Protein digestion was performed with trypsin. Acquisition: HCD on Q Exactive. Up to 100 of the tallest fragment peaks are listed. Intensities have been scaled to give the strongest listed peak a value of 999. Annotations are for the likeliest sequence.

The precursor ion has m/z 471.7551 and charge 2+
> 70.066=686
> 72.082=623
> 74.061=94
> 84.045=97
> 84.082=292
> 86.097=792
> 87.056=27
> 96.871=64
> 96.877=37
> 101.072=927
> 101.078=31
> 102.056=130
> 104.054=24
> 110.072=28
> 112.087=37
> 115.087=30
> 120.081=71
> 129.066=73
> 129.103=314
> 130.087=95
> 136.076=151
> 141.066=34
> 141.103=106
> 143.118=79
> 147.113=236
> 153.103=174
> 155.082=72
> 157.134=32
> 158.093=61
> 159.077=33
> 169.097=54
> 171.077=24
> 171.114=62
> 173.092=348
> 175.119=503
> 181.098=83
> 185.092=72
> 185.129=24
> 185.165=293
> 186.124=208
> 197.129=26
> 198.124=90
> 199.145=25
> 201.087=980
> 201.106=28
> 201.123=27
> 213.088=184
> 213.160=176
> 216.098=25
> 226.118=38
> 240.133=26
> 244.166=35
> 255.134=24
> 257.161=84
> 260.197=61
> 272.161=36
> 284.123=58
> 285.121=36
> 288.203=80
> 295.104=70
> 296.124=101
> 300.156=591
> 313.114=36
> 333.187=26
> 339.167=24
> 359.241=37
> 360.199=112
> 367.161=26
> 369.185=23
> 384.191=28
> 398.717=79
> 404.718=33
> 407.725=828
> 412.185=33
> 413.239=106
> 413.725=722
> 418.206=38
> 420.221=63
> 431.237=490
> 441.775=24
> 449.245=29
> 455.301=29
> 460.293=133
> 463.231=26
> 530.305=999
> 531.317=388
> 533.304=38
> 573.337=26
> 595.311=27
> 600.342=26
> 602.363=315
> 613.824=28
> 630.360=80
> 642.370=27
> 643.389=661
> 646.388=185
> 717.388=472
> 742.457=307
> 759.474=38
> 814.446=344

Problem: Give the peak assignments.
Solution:
70.066	Imm-P
74.061	Imm-T
86.097	Imm-L/I
101.072	a1
112.087	Imm-R-NH3
129.066	b1
158.093	y1-NH3
175.119	y1
198.124	a2
226.118	b2
257.161	y5-H2O^2
284.123	internal PDA
288.203	y2
359.241	y3
384.191	a4
398.717	y8-H2O^2
407.725	y8^2
412.185	b4
460.293	y4
531.317	y5
602.363	y6
717.388	y7
814.446	y8

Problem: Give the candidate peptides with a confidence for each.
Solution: (cam)-APDAATALR
How sure: 85%
Also possible: none of these (15%)

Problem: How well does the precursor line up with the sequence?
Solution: Calculation gives m/z 471.7538, hence an error of +2.8 ppm.

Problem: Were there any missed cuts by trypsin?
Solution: No, none.